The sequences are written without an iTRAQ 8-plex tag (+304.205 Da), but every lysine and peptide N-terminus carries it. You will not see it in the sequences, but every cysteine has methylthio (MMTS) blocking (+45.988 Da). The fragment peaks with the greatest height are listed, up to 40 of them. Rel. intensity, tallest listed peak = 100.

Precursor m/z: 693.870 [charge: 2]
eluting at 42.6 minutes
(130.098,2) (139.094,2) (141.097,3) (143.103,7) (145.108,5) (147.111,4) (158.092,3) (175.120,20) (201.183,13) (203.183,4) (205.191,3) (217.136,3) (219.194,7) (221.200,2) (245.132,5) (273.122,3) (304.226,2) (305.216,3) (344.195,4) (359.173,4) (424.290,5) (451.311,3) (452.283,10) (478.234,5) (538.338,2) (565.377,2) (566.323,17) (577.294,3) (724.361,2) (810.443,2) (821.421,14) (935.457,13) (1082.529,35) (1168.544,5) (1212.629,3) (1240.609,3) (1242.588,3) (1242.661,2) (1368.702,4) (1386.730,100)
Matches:
1) FNPFVTSDR	confident, 99%
Elemental formula: C56[13C]7H95N16[15N]O18
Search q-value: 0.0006
Measured neutral mass: 1385.725 Da
What each peak is: [(175.120, "y1"), (478.234, "y4"), (577.294, "y5"), (724.361, "y6"), (821.421, "y7"), (935.457, "y8"), (452.283, "b1"), (566.323, "b2"), (810.443, "b4"), (1212.629, "b8"), (158.092, "y1-NH3"), (273.122, "y2-NH3"), (359.173, "y3-H2O"), (424.290, "a1"), (538.338, "a2"), (1386.730, "precursor"), (344.195, "internal PFV"), (305.216, "intact tag")]

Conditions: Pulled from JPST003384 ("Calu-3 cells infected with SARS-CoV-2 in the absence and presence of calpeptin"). The material is from Homo sapiens. Conditions of this sample: strain: Calu-3; material: cells. For digestion, trypsin was used. Note that the instrument was TripleTOF 5600.